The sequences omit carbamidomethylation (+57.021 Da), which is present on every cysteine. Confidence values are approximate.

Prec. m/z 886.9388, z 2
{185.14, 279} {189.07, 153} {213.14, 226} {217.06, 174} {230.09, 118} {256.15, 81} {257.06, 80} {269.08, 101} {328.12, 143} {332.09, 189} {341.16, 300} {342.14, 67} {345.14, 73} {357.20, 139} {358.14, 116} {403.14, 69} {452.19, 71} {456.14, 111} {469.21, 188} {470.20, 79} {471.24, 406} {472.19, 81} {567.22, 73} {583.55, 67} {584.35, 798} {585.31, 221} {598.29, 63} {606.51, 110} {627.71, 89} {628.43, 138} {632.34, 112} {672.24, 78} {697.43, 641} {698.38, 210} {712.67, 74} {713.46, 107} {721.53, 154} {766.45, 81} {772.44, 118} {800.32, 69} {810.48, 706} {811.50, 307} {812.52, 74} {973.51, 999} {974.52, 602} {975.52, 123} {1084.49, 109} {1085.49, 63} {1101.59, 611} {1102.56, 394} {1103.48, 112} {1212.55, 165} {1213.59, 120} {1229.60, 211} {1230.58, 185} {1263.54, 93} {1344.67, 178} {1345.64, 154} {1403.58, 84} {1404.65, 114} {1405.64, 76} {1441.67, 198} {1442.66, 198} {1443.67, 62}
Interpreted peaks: y8 (973.51), y5 (584.35), y7 (810.48), y6 (697.43), y9 (1101.59), y8 isotope (974.52), y4 (471.24), y9 isotope (1102.56), y7 isotope (811.50), y1 (185.14), y5 isotope (585.31), y10 (1229.60), y6 isotope (698.38), y12 isotope (1442.66), y12 (1441.67), b3 (332.09), y10 isotope (1230.58), y11 (1344.67), b2 (217.06), y10-NH3 (1212.55), y11 isotope (1345.64), y12 2+ (721.53), a2 (189.07), y3 (357.20), y10-NH3 isotope (1213.59), y10-H2O 2+ (606.51), y9-NH3 (1084.49), y2 (256.15), y4 isotope (472.19), b6 (672.24), y5-NH3 (567.22), b7 (800.32), y9-NH3 isotope (1085.49)
Proposed peptide: SEDPDQQYLILNTAR[+10.0083] (prob. 0.99)
Modifications: a heavy SILAC label on R15; Explained intensity: 73%; Species: Homo sapiens; Neutral mass: 1771.863 Da; Residues the ladder does not order: S1-E2

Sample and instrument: The biological source of the sample is Homo sapiens. Run on Orbitrap Fusion. Expect fragment mass errors of up to 0.5 m/z.